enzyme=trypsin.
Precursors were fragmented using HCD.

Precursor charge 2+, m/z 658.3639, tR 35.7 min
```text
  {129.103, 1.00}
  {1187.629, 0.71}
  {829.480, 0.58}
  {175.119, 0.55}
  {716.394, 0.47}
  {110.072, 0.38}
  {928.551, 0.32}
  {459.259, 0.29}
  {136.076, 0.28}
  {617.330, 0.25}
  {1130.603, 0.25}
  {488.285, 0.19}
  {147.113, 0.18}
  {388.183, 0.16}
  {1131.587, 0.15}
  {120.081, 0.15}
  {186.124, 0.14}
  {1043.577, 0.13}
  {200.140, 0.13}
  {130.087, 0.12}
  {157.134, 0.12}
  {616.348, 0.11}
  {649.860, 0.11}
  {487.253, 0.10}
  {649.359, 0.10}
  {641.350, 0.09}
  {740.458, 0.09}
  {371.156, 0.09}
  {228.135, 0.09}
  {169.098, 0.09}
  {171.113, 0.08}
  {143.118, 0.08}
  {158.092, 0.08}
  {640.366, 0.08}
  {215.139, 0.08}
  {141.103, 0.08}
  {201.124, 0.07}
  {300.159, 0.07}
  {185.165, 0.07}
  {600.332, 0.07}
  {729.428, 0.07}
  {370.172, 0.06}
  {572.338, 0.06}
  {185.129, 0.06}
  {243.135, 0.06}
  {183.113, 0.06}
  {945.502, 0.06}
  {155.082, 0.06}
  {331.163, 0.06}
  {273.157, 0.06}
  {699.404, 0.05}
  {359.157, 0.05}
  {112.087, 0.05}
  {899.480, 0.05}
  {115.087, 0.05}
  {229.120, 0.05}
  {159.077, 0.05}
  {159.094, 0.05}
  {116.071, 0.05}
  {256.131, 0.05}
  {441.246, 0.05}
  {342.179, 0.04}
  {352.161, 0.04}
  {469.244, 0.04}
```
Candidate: KGSDVLVEALER
Assignment confidence: 99%
Competing matches: none in contention
PTMs: none
Chemical formula: C56H98N16O20
Bonds covered: 10 of 11
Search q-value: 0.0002
What each peak is: 1187.629 is y11; 829.480 is y7; 175.119 is y1; 716.394 is y6; 928.551 is y8; 459.259 is a5; 617.330 is y5; 1130.603 is y10; 488.285 is y4; 388.183 is b4; 186.124 is b2; 1043.577 is y9; 157.134 is internal AL-CO; 649.860 is precursor-NH3 2+; 487.253 is b5; 649.359 is precursor-H2O 2+; 371.156 is b4-NH3; 169.098 is b2-NH3; 158.092 is y1-NH3; 215.139 is internal LE-CO; 201.124 is internal VE-CO; 300.159 is internal VEA; 600.332 is b6; 370.172 is b4-H2O; 572.338 is a6; 185.129 is internal AL; 243.135 is internal LE; 273.157 is b3; 699.404 is b7; 359.157 is internal GSDV; 112.087 is imm(R-NH3); 899.480 is b9; 229.120 is internal VE; 256.131 is b3-NH3; 441.246 is b9-H2O 2+; 469.244 is b5-H2O